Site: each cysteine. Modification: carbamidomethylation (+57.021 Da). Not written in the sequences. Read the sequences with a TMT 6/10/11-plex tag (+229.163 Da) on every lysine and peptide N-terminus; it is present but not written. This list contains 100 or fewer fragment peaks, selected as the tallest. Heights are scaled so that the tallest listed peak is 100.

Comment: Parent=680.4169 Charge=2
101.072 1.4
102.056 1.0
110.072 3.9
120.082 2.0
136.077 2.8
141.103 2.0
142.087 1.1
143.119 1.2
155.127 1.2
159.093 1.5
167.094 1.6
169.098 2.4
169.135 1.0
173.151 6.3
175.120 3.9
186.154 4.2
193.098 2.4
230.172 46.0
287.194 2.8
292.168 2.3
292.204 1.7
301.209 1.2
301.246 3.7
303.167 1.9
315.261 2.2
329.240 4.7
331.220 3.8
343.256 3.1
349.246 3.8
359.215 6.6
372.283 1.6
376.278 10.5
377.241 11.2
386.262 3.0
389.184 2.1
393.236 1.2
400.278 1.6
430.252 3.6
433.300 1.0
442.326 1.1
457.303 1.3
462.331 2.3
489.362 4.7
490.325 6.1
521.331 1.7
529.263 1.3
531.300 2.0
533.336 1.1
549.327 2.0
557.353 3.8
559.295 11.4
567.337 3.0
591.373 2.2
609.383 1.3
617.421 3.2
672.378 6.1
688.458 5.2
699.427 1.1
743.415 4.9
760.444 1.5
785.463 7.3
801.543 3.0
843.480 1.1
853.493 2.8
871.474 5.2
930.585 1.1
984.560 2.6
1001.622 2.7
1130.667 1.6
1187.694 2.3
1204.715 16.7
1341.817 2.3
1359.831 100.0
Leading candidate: EAEIAQLK (0.99)
Elemental formula: C55[13C]8H108N12[15N]2O18
Precursor error: +1.3 ppm
Share of listed intensity explained: 60%
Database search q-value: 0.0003
Fragment matches:
y1	376.28
y2	489.36
y3	617.42
y4	688.46
y5	801.54
y6	930.59
y7	1001.62
b1	359.22
b2	430.25
b3	559.30
b4	672.38
b5	743.42
b6	871.47
b7	984.56
a1	331.22
a3	531.30
a6	843.48
parent	1359.83
Q immonium	101.07
E immonium	102.06
cleaved tag	230.17

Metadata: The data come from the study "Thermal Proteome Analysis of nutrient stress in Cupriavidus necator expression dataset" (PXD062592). This one is from Cupriavidus necator H16. Conditions of this sample: strain: H16; material: cells. The protein sample was treated with trypsin for digestion. What were the spectra measured on? Q Exactive. Peaks come from MaxQuant's processed lists, in which most multiply charged fragments are given as 1+.